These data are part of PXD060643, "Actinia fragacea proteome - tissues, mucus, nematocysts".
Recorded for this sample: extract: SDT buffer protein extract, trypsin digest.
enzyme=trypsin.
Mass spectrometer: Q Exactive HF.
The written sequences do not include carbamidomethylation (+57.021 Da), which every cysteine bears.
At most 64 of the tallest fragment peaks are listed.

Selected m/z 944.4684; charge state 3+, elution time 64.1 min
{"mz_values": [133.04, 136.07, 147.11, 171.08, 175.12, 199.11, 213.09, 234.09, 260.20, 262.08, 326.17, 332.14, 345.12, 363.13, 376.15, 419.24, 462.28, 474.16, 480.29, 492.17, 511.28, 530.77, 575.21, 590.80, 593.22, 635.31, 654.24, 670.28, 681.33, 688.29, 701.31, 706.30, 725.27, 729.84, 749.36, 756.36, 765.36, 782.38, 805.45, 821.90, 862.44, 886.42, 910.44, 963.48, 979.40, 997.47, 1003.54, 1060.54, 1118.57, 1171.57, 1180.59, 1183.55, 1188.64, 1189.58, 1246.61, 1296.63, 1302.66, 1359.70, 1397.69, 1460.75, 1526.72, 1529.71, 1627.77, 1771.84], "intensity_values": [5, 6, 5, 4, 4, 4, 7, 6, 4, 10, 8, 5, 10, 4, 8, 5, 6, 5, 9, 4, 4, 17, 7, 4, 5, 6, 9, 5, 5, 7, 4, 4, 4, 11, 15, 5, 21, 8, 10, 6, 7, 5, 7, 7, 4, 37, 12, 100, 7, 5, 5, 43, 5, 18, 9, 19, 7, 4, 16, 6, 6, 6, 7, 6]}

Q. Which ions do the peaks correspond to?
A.
175.12: y1 +R
419.24: y3 +IM
635.31: y5 +TD
749.36: y6 +N
862.44: y7 +I
963.48: y8 +T
1060.54: y9 +P
530.77: y9^2
1189.58: y10 +E
1302.66: y11 +L
480.29: b4
805.45: b7 +PDL
1180.59: b10 +PYD
590.80: b10^2
729.84: b12^2 +YD
1529.71: b13 +A
765.36: b13^2
821.90: b14^2 +L
1771.84: b15 +E
886.42: b15^2
1171.57: y10-18
462.28: b4-18
756.36: b13-18^2
199.11: int(PT)
213.09: int(PD)
326.17: int(LPD)
376.15: int(PYD)
654.24: int(PYDYD)
701.31: int(PDLPYD)
725.27: int(PYDYDA)
136.07: imm. Y

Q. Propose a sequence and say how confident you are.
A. KHTLPDLPYDYDALEPTINTDIMR (very high, 99%)

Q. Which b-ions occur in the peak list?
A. b4, b7, b10, b12, b13, b14 and b15.

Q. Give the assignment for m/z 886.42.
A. The ion at m/z 886.42 is b15^2, corresponding to the first 15 residues (KHTLPDLPYDYDALE), charge 2+.

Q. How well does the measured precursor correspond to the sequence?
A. m/z (calc) = 944.4689; error = -0.5 ppm.